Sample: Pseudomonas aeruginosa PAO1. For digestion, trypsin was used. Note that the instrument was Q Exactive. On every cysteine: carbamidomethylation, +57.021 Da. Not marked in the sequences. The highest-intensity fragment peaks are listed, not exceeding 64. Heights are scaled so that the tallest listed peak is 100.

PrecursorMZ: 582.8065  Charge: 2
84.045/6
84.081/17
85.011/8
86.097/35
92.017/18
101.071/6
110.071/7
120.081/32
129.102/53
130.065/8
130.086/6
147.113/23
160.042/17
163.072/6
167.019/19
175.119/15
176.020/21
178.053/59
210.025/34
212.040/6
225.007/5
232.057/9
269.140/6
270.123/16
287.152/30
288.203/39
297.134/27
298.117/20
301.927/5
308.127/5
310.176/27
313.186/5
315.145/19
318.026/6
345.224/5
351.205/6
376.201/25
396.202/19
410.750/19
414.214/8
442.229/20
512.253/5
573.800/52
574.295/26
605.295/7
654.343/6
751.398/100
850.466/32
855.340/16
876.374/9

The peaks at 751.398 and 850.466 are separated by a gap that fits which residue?
Delta = 99.068; match: valine (V) (residue mass 99.068).

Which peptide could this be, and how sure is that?
QWVPSKEYK (confident, 99%)

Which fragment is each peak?
E-H2O immonium at 84.05, K-NH3 immonium at 84.08, a1 at 101.07, y1-H2O at 129.10, y1-NH3 at 130.09, y1 at 147.11, a2 at 287.15, b2-H2O at 297.13, b2-NH3 at 298.12, y2 at 310.18, internal PSK at 313.19, b2 at 315.15, y6++ at 376.20, b3-H2O at 396.20, b3 at 414.21, internal PSKE at 442.23, parent-H2O++ at 573.80, parent-NH3++ at 574.30, internal PSKEY at 605.30, y5 at 654.34, y6 at 751.40, y7 at 850.47

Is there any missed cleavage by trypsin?
Yes, 1; the enzyme did not cut after K6.

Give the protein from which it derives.
Pyruvate dehydrogenase E1 component (aceE, Q59637), residues 809 to 817.

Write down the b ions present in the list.
b2 and b3.